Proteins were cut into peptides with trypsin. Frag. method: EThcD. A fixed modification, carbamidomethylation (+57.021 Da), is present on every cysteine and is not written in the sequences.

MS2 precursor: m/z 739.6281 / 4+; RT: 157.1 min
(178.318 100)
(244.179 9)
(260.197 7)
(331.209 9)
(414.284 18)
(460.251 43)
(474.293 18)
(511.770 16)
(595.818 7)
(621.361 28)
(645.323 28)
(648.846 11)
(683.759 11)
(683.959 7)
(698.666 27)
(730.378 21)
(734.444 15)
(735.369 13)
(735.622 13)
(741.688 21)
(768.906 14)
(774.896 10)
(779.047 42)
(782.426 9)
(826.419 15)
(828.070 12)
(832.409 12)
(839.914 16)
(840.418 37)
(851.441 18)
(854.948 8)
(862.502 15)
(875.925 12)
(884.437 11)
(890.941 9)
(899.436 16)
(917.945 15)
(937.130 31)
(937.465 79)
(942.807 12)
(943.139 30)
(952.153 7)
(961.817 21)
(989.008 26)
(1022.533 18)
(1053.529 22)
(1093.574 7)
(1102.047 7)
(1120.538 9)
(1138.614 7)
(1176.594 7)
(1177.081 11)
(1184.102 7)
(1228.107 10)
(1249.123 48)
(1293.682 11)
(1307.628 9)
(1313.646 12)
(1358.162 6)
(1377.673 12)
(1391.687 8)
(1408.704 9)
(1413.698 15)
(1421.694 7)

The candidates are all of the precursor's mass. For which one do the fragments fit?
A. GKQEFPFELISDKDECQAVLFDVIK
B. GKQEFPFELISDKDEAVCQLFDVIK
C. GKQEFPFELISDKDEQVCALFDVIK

(B)

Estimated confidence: very strong, 99%
Interpreted peaks: 244.179 is z2; 260.197 is y2; 331.209 is c3; 460.251 is c4; 474.293 is y4; 511.770 is y8 2+; 621.361 is y5; 645.323 is b17 3+; 698.666 is b18 3+; 734.444 is y6; 735.369 is precursor-NH3 4+; 735.622 is precursor-NH3 4+ isotope; 768.906 is c13 2+; 774.896 is z13 2+; 779.047 is b20 3+; 826.419 is c14 2+; 828.070 is b21 3+; 832.409 is z14 2+; 840.418 is y14 2+; 851.441 is c7; 862.502 is y7; 875.925 is z15 2+; 890.941 is c15 2+; 899.436 is b23 3+; 917.945 is b16 2+; 937.130 is b24 3+; 937.465 is b24 3+ isotope; 942.807 is c24 3+; 943.139 is c24 3+ isotope; 989.008 is z17 2+; 1022.533 is y8; 1053.529 is z18 2+; 1093.574 is c9; 1249.123 is z21 2+; 1293.682 is c11; 1307.628 is c22 2+; 1313.646 is z22 2+; 1377.673 is z23 2+; 1391.687 is b12; 1408.704 is c12; 1413.698 is c24 2+; 1421.694 is z12+H